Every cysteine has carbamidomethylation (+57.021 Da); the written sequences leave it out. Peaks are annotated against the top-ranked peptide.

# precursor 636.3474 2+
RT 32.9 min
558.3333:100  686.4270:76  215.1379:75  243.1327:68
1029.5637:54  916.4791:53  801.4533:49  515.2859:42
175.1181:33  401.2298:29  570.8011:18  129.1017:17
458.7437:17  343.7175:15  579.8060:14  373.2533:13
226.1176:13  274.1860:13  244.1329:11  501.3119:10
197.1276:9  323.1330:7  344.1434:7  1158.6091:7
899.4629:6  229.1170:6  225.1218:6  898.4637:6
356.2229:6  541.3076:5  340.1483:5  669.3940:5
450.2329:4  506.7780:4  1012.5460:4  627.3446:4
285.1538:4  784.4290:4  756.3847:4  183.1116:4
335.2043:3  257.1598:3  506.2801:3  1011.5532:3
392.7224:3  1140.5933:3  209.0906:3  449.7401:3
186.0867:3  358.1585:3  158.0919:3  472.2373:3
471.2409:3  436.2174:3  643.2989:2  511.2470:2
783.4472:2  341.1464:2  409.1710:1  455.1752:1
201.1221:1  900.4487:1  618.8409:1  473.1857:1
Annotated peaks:
y1-NH3+ 158.0919
y1+ 175.1181
int. GQ 186.0867
int. LD-CO 201.1221
a2+ 215.1379
b2-H2O+ 225.1218
int. LD 229.1170
b2+ 243.1327
y2-NH3+ 257.1598
y2+ 274.1860
int. GQV 285.1538
y6-NH3++ 335.2043
int. ELD-H2O 340.1483
y6++ 343.7175
int. LDD 344.1434
int. ELD 358.1585
y3+ 373.2533
y7++ 401.2298
y8-H2O++ 449.7401
y8++ 458.7437
b4+ 471.2409
int. LDDK 472.2373
int. ELDD 473.1857
y4+ 501.3119
y9-H2O++ 506.2801
y9-H2O++ iso1 506.7780
y9++ 515.2859
y5-NH3+ 541.3076
y5+ 558.3333
y10-H2O++ 570.8011
y10++ 579.8060
parent-H2O++ 627.3446
y6-NH3+ 669.3940
y6+ 686.4270
y7-H2O+ 783.4472
y7-NH3+ 784.4290
y7+ 801.4533
y8-H2O+ 898.4637
y8-H2O+ iso1 899.4629
y8+ 916.4791
y9-H2O+ 1011.5532
y9-NH3+ 1012.5460
y9+ 1029.5637
y10-H2O+ 1140.5933
y10+ 1158.6091
Possible sequences:
- IELDDKGQVVR [very strong]
Formula: C54H94N16O19; Calculated monoisotopic mass: 1270.6881 Da; Explained intensity: 89%; From protein: Gamma-butyrobetaine dioxygenase (BBOX1, O75936); Residues the ladder does not order: none

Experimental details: Sample: Homo sapiens. Peptides were fragmented with HCD.